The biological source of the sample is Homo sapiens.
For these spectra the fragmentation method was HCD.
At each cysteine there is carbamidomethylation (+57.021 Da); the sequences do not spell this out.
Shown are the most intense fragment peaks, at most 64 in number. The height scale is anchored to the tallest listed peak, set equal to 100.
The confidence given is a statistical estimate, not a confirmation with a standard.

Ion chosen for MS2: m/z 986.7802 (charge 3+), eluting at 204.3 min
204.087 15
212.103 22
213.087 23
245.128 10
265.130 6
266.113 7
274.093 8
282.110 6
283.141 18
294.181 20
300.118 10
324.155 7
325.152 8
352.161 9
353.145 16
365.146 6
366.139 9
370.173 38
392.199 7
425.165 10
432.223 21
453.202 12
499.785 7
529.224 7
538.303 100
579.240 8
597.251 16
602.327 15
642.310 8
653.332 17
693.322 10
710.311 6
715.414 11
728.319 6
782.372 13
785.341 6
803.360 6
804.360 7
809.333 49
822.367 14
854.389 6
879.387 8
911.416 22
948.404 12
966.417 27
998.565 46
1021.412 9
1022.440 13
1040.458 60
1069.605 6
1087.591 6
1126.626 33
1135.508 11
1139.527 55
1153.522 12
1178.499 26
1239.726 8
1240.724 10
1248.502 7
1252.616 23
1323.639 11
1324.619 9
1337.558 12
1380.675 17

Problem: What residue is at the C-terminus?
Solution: Lysine, symbol K.

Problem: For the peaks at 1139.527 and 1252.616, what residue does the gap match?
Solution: The separation is 113.089, consistent with leucine or isoleucine (L/I) at residue mass 113.084.

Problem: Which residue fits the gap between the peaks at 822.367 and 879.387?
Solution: Peak-to-peak difference 57.020; matches glycine (G), residue mass 57.021.

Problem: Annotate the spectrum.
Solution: b2+ (212.103), internal PD (213.087), internal PF (245.128), b3-H2O+ (265.130), b3-NH3+ (266.113), internal SPD-H2O (282.110), b3+ (283.141), y2+ (294.181), internal SPD (300.118), internal PPE (324.155), b4-H2O+ (352.161), b4-NH3+ (353.145), b4+ (370.173), internal PFF (392.199), internal PDPD (425.165), internal PPEE (453.202), internal PDSTGA (529.224), y4+ (538.303), internal PPEEGS (597.251), y5+ (653.332), b7+ (693.322), y6+ (782.372), b8-H2O+ (804.360), b8+ (822.367), b9+ (879.387), y7+ (911.416), b10-H2O+ (948.404), b10+ (966.417), y8-H2O+ (1022.440), y8+ (1040.458), y9+ (1139.527), b12+ (1178.499), y10+ (1252.616), y11+ (1323.639), y12+ (1380.675)

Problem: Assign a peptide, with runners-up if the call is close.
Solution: NPASPPEEGSPDPDSTGALVEEEDPFFK (0.99)

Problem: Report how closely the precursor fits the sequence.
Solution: That is an error of +3.3 ppm, since the calculated m/z is 986.7770.